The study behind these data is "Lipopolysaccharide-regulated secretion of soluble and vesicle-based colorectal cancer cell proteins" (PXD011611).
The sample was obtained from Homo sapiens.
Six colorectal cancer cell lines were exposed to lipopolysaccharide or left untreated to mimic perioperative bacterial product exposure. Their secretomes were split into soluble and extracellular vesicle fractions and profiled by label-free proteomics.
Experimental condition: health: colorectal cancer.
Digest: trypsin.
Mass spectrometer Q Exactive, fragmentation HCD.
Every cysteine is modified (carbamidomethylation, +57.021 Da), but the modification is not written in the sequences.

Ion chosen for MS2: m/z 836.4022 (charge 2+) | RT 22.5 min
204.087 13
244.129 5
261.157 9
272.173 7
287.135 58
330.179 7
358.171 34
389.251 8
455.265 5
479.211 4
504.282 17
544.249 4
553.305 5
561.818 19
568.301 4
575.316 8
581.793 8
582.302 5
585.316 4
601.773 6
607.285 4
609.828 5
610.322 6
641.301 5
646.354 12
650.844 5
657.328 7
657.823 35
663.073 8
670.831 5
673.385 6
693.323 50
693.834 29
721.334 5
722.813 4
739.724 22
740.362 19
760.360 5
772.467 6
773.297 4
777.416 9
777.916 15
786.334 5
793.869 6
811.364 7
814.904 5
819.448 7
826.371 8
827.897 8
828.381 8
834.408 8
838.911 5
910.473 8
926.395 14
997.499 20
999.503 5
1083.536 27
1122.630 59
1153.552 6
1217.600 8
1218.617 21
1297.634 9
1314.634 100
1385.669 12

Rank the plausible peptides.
{"TGQAPGYSYTAAN[+0.9840]KNK": "98%"}

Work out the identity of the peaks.
| m/z | ion |
|---|---|
| 1314.634 | y12 |
| 287.135 | b3 |
| 657.823 | y12++ |
| 358.171 | b4 |
| 997.499 | y9 |
| 504.282 | y4 |
| 1385.669 | y13 |
| 646.354 | y6 |
| 261.157 | y2 |
| 575.316 | y5 |
| 910.473 | y8 |
| 389.251 | y3 |
| 1217.600 | y11 |
| 827.897 | precursor-NH3++ |
| 330.179 | a4 |
| 244.129 | y2-NH3 |